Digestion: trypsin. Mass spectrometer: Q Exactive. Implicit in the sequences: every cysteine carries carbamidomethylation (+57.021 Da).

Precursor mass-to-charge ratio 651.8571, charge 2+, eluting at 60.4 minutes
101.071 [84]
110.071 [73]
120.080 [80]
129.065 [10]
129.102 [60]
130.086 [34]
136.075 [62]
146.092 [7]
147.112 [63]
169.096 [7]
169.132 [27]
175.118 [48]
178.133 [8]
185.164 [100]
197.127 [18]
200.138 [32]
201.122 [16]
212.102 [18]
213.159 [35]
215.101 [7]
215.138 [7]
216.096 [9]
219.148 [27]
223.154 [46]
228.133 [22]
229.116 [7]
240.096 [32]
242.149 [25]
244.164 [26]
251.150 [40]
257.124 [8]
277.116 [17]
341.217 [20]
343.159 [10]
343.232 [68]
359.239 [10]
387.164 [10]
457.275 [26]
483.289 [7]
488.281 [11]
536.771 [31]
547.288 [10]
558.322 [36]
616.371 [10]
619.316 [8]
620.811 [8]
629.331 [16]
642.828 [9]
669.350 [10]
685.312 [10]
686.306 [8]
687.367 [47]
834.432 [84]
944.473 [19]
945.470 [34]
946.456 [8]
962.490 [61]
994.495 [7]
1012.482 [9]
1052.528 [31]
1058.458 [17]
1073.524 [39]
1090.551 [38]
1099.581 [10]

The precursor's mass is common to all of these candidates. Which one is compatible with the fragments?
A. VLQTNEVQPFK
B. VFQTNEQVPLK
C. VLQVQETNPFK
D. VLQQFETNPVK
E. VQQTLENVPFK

D

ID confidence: very strong
Peak labels:
- imm(Q), 101.07
- imm(F), 120.08
- y1-H2O, 129.10
- y1-NH3, 130.09
- y1, 147.11
- int(PV-CO), 169.13
- a2, 185.16
- int(PV), 197.13
- int(NP), 212.10
- b2, 213.16
- int(TN), 216.10
- int(LQ), 242.15
- int(QQ), 257.12
- int(FE), 277.12
- b3, 341.22
- y3, 343.23
- y4, 457.28
- y9-H2O 2+, 536.77
- y5, 558.32
- y6-H2O, 669.35
- y6, 687.37
- y7, 834.43
- y8-H2O, 944.47
- y8-NH3, 945.47
- y8, 962.49
- y9-NH3, 1073.52
- y9, 1090.55